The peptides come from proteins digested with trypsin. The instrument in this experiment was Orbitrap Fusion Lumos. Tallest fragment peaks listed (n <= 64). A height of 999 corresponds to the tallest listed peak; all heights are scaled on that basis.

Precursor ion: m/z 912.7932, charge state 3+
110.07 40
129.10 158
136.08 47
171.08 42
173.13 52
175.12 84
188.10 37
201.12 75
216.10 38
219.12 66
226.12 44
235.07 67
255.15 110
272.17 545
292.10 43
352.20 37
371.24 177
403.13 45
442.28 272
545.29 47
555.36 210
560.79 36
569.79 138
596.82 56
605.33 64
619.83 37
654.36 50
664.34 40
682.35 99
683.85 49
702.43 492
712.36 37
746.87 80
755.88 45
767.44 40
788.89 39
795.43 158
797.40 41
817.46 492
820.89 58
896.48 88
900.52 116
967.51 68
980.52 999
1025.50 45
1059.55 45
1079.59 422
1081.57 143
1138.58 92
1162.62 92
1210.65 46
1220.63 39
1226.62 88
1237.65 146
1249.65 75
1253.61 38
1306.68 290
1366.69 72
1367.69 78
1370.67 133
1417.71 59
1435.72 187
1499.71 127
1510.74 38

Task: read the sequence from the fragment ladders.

The 3+ precursor at m/z 912.7932 corresponds to a neutral mass of 2735.358 Da.

y ions read from the C-terminal end; the starting point is water plus a proton (19.018):
y1 175.12: +156.10 = R
y2 272.17: +97.05 = P
y3 371.24: +99.07 = V
y4 442.28: +71.04 = A
y5 555.36: +113.08 = L/I
y6 702.43: +147.07 = F
y7 817.46: +115.03 = D
y8 980.52: +163.06 = Y
y9 1079.59: +99.07 = V
y10 1226.62: +147.03 = M(+15.99)
y12 1370.67: +144.05 = possibly G + S
y13 1499.71: +129.04 = E
From the last y ion to the whole peptide (MH+): 1236.66 = a gap of unknown composition

b series read N-terminus first; origin at a proton (1.007):
b2 201.12: +200.11 = possibly L/I + S, or T + V
b ion 545.29: +344.17 = a gap of unknown composition
b ion 682.35: +137.06 = H
b ion 795.43: +113.08 = L/I
b ion 896.48: +101.05 = T
b ion 967.51: +71.03 = A
b ion 1081.57: +114.06 = N
b ion 1138.58: +57.01 = G
b ion 1237.65: +99.07 = V
b ion 1366.69: +129.04 = E
b ion 1510.74: +144.05 = possibly G + S

These singly charged ions give only part of the sequence: <200.11><344.17>HLTANGVE<144.05>M[Oxidation]VYDFLAVPR. Any L could be I.

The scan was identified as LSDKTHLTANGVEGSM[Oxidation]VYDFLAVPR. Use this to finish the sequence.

200.11 Da is LS, whose residues add up to 200.116.
344.17 Da is DKT, whose residues add up to 344.170.
144.05 Da is GS, whose residues add up to 144.053.
Whole peptide: calculated 2735.359 Da, measured 2735.358.

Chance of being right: 99%
Fragment annotation: 110.07 is immonium H, 136.08 is immonium Y, 173.13 is a2, 175.12 is y1, 201.12 is b2, 235.07 is internal-SM[Oxidation], 255.15 is y2-NH3, 272.17 is y2, 292.10 is internal-GSM[Oxidation], 352.20 is internal-THL, 371.24 is y3, 442.28 is y4, 545.29 is b5, 555.36 is y5, 560.79 is b11-H2O^2+, 569.79 is b11^2+, 654.36 is a6, 664.34 is b6-H2O, 682.35 is b6, 683.85 is b13^2+, 702.43 is y6, 712.36 is b14^2+, 746.87 is b15-H2O^2+, 755.88 is b15^2+, 767.44 is a7, 795.43 is b7, 817.46 is y7, 896.48 is b8, 967.51 is b9, 980.52 is y8, 1079.59 is y9, 1081.57 is b10, 1138.58 is b11, 1162.62 is y10-CH4SO, 1220.63 is b12-NH3, 1226.62 is y10, 1237.65 is b12, 1249.65 is y11-CH4SO, 1306.68 is y12-CH4SO, 1366.69 is b13, 1367.69 is b13 isotope, 1370.67 is y12, 1435.72 is y13-CH4SO, 1499.71 is y13, 1510.74 is b15